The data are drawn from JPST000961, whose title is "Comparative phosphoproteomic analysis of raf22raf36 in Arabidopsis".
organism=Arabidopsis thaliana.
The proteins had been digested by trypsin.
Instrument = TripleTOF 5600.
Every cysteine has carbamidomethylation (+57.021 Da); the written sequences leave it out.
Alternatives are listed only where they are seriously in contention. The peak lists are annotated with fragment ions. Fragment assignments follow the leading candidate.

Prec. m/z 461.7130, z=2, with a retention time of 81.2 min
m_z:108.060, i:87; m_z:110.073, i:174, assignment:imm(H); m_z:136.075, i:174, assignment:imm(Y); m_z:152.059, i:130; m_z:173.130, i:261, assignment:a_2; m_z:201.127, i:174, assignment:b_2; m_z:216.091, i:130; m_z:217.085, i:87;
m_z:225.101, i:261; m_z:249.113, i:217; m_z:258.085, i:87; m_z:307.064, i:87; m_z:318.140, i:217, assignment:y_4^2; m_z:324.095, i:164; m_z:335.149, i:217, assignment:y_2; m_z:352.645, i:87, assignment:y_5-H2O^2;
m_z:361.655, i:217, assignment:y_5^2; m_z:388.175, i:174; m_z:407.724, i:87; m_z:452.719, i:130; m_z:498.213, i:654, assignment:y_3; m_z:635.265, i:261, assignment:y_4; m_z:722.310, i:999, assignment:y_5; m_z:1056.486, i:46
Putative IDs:
1. SLSHYCR - 95%
Molecular formula: C38H59N13O12S | Monoisotopic mass: 921.4127 Da | Precursor mass error: -1.3 ppm | Share of listed intensity explained: 67% | Cleavages seen: 4 of 6 | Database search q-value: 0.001 | Source protein: Ribulose bisphosphate carboxylase large chain (rbcL, O03042) | Protein positions: 279-285 | Organism: Arabidopsis thaliana | Measured neutral mass: 921.411 Da | Peptide ends: one end was not made by the enzyme | Residues the ladder does not order: S1-L2, C6-R7